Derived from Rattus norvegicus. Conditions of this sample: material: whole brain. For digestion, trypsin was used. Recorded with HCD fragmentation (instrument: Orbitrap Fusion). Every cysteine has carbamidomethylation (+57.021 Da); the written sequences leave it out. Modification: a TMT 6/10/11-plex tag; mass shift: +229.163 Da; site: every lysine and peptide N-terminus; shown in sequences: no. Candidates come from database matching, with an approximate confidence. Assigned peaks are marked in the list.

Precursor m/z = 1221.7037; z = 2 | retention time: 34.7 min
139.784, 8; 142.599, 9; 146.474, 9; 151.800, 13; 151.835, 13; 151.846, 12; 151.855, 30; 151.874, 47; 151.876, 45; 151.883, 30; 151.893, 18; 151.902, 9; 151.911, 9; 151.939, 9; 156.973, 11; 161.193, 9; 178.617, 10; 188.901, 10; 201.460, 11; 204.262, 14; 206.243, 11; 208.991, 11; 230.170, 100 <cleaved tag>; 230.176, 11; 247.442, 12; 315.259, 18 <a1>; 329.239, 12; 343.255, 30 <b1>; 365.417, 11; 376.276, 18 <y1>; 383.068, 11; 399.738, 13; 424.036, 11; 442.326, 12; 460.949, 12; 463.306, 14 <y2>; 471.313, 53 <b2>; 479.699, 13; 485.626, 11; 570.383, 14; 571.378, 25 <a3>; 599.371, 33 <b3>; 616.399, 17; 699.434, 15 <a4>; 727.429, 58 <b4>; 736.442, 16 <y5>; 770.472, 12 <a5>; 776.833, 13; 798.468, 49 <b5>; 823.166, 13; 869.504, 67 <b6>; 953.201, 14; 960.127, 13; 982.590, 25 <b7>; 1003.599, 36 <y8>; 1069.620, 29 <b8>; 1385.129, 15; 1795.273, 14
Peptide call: LQQQAALSPTTAPAVSSVSK, near certain
Formula: C101[13C]8H186N26[15N]2O34
Matched intensity: 50%
From protein: GATA zinc finger domain containing 2B (Gatad2b, A0A0G2JZR6)
Position in protein: 484-503
Species: Rattus norvegicus